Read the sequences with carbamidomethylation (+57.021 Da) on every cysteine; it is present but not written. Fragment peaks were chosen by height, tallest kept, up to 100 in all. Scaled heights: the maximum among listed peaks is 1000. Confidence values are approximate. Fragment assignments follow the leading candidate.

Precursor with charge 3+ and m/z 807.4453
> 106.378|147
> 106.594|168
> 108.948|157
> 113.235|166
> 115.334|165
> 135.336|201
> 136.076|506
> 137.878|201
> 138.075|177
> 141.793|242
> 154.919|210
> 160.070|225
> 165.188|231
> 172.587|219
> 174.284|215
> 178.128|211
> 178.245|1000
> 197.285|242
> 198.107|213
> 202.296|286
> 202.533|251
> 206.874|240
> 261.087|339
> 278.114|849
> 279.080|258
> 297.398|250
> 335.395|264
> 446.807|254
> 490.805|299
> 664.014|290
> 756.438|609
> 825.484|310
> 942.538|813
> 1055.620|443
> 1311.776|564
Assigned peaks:
| m/z | ion |
|---|---|
| 756.438 | y7 |
| 942.538 | y9 +SV |
| 1055.620 | y10 +L |
| 278.114 | b2 +YN |
| 261.087 | b2-NH3 |
| 136.076 | immonium Y |
Rank 1: YNIDTIYNLAALLSVVAEGKPR
ID confidence: 60%
Alternative assignments: something unlisted - 40%

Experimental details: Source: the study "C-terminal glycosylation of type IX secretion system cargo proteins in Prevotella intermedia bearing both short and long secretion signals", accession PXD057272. Sample origin: Prevotella intermedia ATCC 25611 = DSM 20706. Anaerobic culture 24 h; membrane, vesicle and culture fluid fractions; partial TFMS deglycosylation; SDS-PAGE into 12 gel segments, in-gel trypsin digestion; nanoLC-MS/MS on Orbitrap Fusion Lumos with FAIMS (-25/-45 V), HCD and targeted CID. Sample conditions: strain: ATCC 25611; medium: brain-heart infusion and tryptic soy broth with hemin, vitamin K and cysteine; time: 24 h growth. Peptides were generated by digestion with trypsin. Data were collected on Orbitrap Fusion Lumos.